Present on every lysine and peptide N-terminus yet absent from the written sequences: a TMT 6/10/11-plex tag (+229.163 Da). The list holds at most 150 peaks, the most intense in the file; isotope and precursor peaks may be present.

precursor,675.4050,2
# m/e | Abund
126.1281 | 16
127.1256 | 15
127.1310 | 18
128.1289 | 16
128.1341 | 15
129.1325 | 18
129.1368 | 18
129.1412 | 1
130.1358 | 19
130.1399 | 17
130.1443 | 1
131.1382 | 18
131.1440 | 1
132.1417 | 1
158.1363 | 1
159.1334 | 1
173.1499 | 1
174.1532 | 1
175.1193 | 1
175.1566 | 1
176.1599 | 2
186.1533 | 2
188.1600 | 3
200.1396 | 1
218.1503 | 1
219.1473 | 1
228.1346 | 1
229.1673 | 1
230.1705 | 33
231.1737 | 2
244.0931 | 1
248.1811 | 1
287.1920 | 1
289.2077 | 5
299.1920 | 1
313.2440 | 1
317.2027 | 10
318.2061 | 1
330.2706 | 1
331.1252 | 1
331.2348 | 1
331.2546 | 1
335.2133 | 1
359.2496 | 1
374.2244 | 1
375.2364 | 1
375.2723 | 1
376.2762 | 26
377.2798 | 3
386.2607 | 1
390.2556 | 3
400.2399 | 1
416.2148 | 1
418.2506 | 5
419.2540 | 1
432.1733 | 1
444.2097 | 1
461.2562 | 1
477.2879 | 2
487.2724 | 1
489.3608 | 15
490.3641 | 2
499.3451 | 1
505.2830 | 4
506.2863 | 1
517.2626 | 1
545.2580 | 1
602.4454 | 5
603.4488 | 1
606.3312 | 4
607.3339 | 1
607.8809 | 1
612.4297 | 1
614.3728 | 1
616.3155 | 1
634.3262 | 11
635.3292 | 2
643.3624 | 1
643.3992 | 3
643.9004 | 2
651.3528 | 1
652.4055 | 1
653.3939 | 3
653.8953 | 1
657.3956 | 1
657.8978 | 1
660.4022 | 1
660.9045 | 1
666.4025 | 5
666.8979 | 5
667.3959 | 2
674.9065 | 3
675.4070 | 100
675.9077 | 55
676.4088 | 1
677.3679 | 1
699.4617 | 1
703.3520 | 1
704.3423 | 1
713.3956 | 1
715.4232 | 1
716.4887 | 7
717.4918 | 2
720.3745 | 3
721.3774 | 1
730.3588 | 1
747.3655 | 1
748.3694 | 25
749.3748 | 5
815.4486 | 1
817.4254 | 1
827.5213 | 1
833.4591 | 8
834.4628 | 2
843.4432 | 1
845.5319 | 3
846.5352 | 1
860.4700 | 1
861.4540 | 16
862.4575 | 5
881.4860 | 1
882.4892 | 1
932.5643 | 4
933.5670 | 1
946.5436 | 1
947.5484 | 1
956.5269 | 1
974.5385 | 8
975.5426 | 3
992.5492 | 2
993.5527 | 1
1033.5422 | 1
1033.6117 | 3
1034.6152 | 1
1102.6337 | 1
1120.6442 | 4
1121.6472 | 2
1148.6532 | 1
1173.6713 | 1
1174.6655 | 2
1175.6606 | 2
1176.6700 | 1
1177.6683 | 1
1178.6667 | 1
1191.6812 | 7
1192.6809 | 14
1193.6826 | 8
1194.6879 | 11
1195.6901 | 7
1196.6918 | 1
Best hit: STSENIIK, probability 0.99
PTMs: only the fixed ones | Formula: C53[13C]8H106N12[15N]2O19 | Mass error: -1.0 ppm | Matched intensity: 84% | Bonds covered: 7 of 7 | Neutral mass: 1348.795 Da | Residues the ladder does not order: none
Identified fragments: 126.1281 reporter, 127.1256 reporter, 127.1310 reporter, 128.1289 reporter, 128.1341 reporter, 129.1325 reporter, 129.1368 reporter, 129.1412 reporter, 130.1358 reporter, 130.1399 reporter, 130.1443 reporter, 131.1382 reporter, 131.1440 reporter, 132.1417 reporter iso1, 200.1396 internal-NI-CO, 228.1346 internal-NI, 230.1705 intact tag, 231.1737 intact tag iso1, 244.0931 internal-EN, 289.2077 a1, 317.2027 b1, 318.2061 b1 iso1, 331.1252 internal-SEN, 359.2496 y1-NH3, 376.2762 y1, 377.2798 y1 iso1, 390.2556 a2, 400.2399 b2-H2O, 418.2506 b2, 419.2540 b2 iso1, 432.1733 internal-TSEN, 444.2097 internal-SENI, 477.2879 a3, 487.2724 b3-H2O, 489.3608 y2, 490.3641 y2 iso1, 505.2830 b3, 506.2863 b3 iso1, 602.4454 y3, 603.4488 y3 iso1, 606.3312 a4, 607.3339 a4 iso1, 616.3155 b4-H2O, 634.3262 b4, 635.3292 b4 iso1, 666.4025 precursor-H2O++, 666.8979 precursor-H2O++ iso1, 667.3959 precursor-H2O++ iso2, 675.4070 precursor++, 675.9077 precursor++ iso1, 676.4088 precursor++ iso2, 699.4617 y4-NH3, 716.4887 y4, 717.4918 y4 iso1, 720.3745 a5, 721.3774 a5 iso1, 730.3588 b5-H2O, 748.3694 b5, 749.3748 b5 iso1, 827.5213 y5-H2O, 833.4591 a6, 834.4628 a6 iso1, 843.4432 b6-H2O, 845.5319 y5, 846.5352 y5 iso1, 861.4540 b6, 862.4575 b6 iso1, 932.5643 y6, 933.5670 y6 iso1, 946.5436 a7, 947.5484 a7 iso1, 956.5269 b7-H2O, 974.5385 b7, 975.5426 b7 iso1, 1033.6117 y7, 1034.6152 y7 iso1

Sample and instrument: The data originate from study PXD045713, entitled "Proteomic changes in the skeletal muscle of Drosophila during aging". Sample organism: Drosophila melanogaster. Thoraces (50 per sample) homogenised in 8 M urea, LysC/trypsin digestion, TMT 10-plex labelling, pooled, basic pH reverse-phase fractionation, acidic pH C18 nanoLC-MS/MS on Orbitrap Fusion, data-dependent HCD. Sample conditions: run type: fraction series; strain: w1118; material: thorax (skeletal muscle), male; mixed conditions: age 1 week and 8 weeks; fraction: 14. Enzyme: trypsin. MS2 spectra: HCD, acquired on Orbitrap Fusion.